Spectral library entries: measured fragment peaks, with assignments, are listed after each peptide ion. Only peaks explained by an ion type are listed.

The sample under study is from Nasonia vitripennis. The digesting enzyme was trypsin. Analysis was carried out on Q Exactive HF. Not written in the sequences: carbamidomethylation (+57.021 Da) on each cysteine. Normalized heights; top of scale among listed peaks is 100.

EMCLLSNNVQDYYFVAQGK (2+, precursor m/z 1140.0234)
204.13 38 y2
246.13 15 internal-CL-CO
274.12 19 internal-CL
314.18 11 y3-H2O
315.17 17 y3-NH3
332.19 26 y3
387.21 15 internal-CLL
403.11 76 b3-H2O
403.23 100 y4
405.16 10 internal-MCL
421.12 64 b3
502.30 41 y5
534.20 29 b4
619.29 9 a5
629.28 12 b5-H2O
647.29 13 b5
649.37 50 y6
812.43 34 y7
975.49 29 y8
1043.46 10 b9-H2O
1044.45 12 b9-NH3
1090.52 29 y9
1201.55 16 y10-NH3
1218.58 45 y10
1317.65 22 y11
1431.69 19 y12
1545.73 23 y13
1615.74 12 y14-NH3
1632.76 65 y14
1745.86 24 y15
Certainty: 0.99

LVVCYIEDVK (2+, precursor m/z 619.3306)
86.10 100 imm. L/I
129.10 50 y1-H2O
130.09 12 y1-NH3
136.08 51 imm. Y
147.11 28 y1
185.16 74 a2
213.16 45 b2
246.18 16 y2
260.11 11 internal-VC
766.40 23 y6
926.42 34 y7
1025.49 37 y8
Certainty: 0.99

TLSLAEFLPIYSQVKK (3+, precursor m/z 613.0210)
129.10 11 y1-H2O
136.08 10 imm. Y
147.11 7 y1
173.13 16 internal-LS-CO
183.15 7 internal-LP-CO
187.14 100 a2
201.09 10 internal-AE
201.12 16 internal-LS
211.14 5 internal-LP
215.14 20 b2
272.16 8 internal-SLA
277.12 6 internal-EF
284.16 12 b3-H2O
302.17 8 b3
348.15 16 internal-AEF
401.20 8 internal-SLAE
461.24 4 internal-LAEF
481.79 15 y8++
688.37 9 internal-PIYSQV
752.43 15 y6
865.51 5 y7
962.57 85 y8
1075.65 12 y9
1222.72 10 y10
1351.75 4 y11
1422.81 4 y12
Certainty: 0.99

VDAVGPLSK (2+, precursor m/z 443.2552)
70.07 39 imm. P
72.08 100 imm. V
84.08 19 imm. K-NH3
86.10 61 imm. L/I
129.10 36 y1-H2O
130.09 11 y1-NH3
143.12 10 internal-AV-CO
147.11 21 y1
171.11 19 internal-AV
187.11 24 a2
215.10 39 b2
234.14 9 y2
286.14 19 b3
501.30 31 y5
600.37 10 y6
671.41 18 y7
786.43 9 y8
Certainty: 0.99